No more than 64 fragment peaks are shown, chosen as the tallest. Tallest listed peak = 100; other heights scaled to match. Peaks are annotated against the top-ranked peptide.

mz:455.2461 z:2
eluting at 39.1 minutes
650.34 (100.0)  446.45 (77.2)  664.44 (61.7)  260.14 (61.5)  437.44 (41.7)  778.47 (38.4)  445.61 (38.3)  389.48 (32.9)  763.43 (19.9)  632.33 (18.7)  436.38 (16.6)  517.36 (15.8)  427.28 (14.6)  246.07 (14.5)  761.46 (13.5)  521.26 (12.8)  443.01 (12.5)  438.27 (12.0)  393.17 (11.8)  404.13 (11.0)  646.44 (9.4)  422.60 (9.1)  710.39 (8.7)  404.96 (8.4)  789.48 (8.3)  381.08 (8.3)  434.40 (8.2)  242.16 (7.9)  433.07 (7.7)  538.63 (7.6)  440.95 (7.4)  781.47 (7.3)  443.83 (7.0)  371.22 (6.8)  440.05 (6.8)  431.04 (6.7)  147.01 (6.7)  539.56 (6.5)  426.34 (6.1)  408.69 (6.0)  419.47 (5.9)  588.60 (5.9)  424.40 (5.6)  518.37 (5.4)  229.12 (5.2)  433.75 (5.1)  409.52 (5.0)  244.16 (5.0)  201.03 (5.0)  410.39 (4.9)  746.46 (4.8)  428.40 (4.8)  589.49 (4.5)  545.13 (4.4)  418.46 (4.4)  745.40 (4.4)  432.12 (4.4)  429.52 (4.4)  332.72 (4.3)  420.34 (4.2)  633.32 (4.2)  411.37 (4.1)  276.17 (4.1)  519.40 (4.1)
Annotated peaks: 260.14 y2 +IK, 517.36 y4 +KE, 664.44 y5 +F, 332.72 y5^2, 778.47 y6 +N, 246.07 b2 +MN, 393.17 b3 +F, 521.26 b4 +K, 650.34 b5 +E, 763.43 b6 +I, 242.16 y2-H2O, 371.22 y3-H2O, 646.44 y5-H2O, 761.46 y6-NH3, 229.12 b2-NH3, 632.33 b5-H2O, 745.40 b6-H2O, 746.46 b6-NH3, 446.45 precursor-H2O^2, 518.37 y4 M+1
Sequences that fit:
#1 MNFKEIK: very high
Modified residues: none
Formula: C41H68N10O11S
Calculated monoisotopic mass: 908.4790 Da
Error: -1.5 ppm
Bond coverage: 6 of 6
Neutral mass: 908.478 Da

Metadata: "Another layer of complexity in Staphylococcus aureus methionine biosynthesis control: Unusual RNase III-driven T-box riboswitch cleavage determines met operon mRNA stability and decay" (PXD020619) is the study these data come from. The sample derives from Staphylococcus aureus subsp. aureus str. Newman. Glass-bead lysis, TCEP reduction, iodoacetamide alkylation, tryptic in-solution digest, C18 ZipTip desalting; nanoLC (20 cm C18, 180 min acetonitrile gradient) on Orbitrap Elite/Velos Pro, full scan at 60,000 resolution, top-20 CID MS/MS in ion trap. The digesting enzyme was trypsin. Fragmentation used: CID. Low-resolution MS/MS; allow 0.5 m/z on fragment masses.